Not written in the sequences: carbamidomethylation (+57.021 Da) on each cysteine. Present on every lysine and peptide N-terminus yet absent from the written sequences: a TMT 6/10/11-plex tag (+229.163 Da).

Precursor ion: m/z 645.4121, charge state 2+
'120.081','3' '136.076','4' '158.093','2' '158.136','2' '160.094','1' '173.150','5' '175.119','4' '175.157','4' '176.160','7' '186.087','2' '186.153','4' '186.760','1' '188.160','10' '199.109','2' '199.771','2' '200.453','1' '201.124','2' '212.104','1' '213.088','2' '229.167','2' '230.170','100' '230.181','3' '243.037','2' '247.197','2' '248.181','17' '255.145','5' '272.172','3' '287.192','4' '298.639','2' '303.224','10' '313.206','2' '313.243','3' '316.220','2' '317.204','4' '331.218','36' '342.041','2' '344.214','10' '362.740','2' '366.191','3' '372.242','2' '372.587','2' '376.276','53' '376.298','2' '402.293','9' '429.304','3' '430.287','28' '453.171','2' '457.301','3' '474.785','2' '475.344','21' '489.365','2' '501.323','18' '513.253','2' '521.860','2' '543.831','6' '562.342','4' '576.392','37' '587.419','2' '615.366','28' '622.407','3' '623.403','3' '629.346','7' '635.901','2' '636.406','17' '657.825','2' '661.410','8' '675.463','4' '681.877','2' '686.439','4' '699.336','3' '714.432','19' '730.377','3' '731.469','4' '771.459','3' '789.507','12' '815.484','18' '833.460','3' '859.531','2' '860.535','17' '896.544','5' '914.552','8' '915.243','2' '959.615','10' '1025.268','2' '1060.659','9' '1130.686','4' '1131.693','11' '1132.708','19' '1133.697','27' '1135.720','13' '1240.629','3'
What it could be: {"TVANVTVK": "99%"}
Molecular formula: C52[13C]8H106N12[15N]2O16; Calculated mass: 1288.8120 Da; Mass error: -1.8 ppm; Share of listed intensity explained: 61%; From protein: Obscurin-like protein 1 (OBSL1, O75147); Residues: 420-427; Measured neutral mass: 1288.810 Da; Order not shown by the fragments: none
Fragment annotation: 230.170 cleaved tag, 376.276 y1, 576.392 y3, 331.218 b1, 615.366 b4, 430.287 b2, 475.344 y2, 714.432 b5, 815.484 b6, 501.323 b3, 860.535 y6, 636.406 p-H2O^2, 789.507 y5, 303.224 a1, 959.615 y7, 402.293 a2, 914.552 b7, 896.544 b7-H2O, 675.463 y4, 686.439 a5, 158.093 internal AN-CO, 186.087 internal AN, 201.124 internal VT

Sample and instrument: Taxonomy: Homo sapiens. Experimental condition: material: lung tissue; clinical group: never-smoker lung adenocarcinoma without EGFR or ALK alteration; extract: tryptic peptides, high-pH reversed-phase fraction, global proteome; fraction: 13. The digest was prepared with trypsin. Fragmentation by HCD; spectra measured on Q Exactive.